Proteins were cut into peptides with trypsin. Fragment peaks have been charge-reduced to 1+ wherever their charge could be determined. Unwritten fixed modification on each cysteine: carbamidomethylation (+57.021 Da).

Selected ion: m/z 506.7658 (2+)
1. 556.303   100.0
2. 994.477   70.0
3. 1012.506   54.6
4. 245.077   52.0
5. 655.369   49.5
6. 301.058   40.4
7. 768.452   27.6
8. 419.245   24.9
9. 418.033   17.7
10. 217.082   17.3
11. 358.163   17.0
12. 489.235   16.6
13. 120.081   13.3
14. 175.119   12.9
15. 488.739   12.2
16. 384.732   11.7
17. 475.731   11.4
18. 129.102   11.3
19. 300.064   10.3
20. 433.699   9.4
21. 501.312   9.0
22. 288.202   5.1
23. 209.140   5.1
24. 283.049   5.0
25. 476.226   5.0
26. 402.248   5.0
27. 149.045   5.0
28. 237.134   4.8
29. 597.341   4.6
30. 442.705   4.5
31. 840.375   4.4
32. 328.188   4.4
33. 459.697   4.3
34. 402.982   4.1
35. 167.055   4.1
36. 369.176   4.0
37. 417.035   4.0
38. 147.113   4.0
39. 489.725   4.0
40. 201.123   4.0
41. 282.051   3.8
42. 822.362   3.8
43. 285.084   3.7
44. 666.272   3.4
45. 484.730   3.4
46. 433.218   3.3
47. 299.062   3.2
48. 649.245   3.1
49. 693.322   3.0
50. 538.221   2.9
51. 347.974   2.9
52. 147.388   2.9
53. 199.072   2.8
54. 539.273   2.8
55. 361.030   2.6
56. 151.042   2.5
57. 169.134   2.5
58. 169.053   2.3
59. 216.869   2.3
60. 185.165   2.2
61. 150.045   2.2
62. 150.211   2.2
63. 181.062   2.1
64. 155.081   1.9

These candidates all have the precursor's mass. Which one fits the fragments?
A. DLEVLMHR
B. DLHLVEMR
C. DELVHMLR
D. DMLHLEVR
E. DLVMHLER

Answer: C
Compare the matched b and y ions: 5 for A, 1 for B, 10 for C, 1 for D and 2 for E.

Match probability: 99%
What each peak is: 175.119 = y1, 209.140 = internal-VH-28, 217.082 = a2, 237.134 = internal-VH, 245.077 = b2, 288.202 = y2, 328.188 = y5^2, 358.163 = b3, 384.732 = y6^2, 419.245 = y3, 539.273 = y4-17, 556.303 = y4, 655.369 = y5, 768.452 = y6